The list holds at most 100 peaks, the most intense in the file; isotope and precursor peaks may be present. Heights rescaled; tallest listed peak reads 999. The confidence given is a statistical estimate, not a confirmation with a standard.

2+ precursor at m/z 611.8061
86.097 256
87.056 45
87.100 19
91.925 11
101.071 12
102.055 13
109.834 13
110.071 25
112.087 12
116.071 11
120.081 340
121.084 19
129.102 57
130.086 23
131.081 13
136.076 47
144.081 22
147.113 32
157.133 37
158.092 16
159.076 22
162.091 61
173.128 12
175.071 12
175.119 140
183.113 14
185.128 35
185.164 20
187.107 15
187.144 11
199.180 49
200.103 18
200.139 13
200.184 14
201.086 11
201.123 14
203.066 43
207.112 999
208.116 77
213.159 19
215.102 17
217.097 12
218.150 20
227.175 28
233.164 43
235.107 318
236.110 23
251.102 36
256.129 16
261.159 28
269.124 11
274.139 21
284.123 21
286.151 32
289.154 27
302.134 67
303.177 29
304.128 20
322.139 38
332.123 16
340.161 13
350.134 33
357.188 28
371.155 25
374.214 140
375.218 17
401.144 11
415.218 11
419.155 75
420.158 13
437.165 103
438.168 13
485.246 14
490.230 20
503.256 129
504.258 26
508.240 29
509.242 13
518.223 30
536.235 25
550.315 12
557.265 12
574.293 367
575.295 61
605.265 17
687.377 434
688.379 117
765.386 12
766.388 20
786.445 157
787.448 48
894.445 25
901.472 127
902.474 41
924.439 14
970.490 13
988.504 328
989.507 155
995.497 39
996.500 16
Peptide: SFSDVLAEAQR (99%)
Molecular formula: C52H83N15O19
Theoretical neutral mass: 1221.5990 Da
Precursor mass error: -1.1 ppm
Matched intensity: 85%
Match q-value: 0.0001
Source protein: Homoserine dehydrogenase (Cthe_0290, A3DC50)
Precursor neutral mass: 1221.598 Da
Order not fixed by the main ion series: S1-F2
Interpreted peaks: 175.119 = y(1), 303.177 = y(2), 374.214 = y(3), 503.256 = y(4), 574.293 = y(5), 687.377 = y(6), 786.445 = y(7), 901.472 = y(8), 988.504 = y(9), 235.107 = b(2), 322.139 = b(3), 437.165 = b(4), 536.235 = b(5), 158.092 = y(1)-NH3, 286.151 = y(2)-NH3, 357.188 = y(3)-NH3, 485.246 = y(4)-H2O, 557.265 = y(5)-NH3, 970.490 = y(9)-H2O, 217.097 = b(2)-H2O, 304.128 = b(3)-H2O, 419.155 = b(4)-H2O, 518.223 = b(5)-H2O, 207.112 = a(2), 508.240 = a(5), 157.133 = int. LA-CO, 175.071 = int. SD-CO, 185.128 = int. LA, 185.164 = int. VL-CO, 187.107 = int. DV-CO, 200.103 = int. AQ, 201.086 = int. AE, 203.066 = int. SD, 213.159 = int. VL, 215.102 = int. DV, 284.123 = int. SDV-H2O, 302.134 = int. SDV, 332.123 = int. FSD-H2O, 350.134 = int. FSD, 415.218 = int. SDVL, 86.097 = imm(L/I), 101.071 = imm(Q), 102.055 = imm(E), 112.087 = imm(R-NH3), 120.081 = imm(F), 87.100 = imm(L/I) M+1, 121.084 = imm(F) M+1, 208.116 = a(2) M+1, 236.110 = b(2) M+1, 375.218 = y(3) M+1, 420.158 = b(4)-H2O M+1, 438.168 = b(4) M+1, 504.258 = y(4) M+1, 509.242 = a(5) M+1, 575.295 = y(5) M+1, 688.379 = y(6) M+1, 787.448 = y(7) M+1, 902.474 = y(8) M+1, 989.507 = y(9) M+1

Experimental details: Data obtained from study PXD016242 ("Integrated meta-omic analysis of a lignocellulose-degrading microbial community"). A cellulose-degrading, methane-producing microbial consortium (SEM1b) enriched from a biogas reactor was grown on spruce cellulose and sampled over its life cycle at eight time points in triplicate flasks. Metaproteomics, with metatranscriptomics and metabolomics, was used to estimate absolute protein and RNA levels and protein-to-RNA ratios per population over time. Sample conditions: organism: SEM1b microbial consortium (Ruminiclostridium thermocellum, Coprothermobacter proteolyticus, Methanothermobacter thermautotrophicus and others); material: cells from culture; medium: spruce cellulose medium; time: 18 h. Cleavage enzyme: trypsin. Instrument and fragmentation method: Q Exactive, HCD.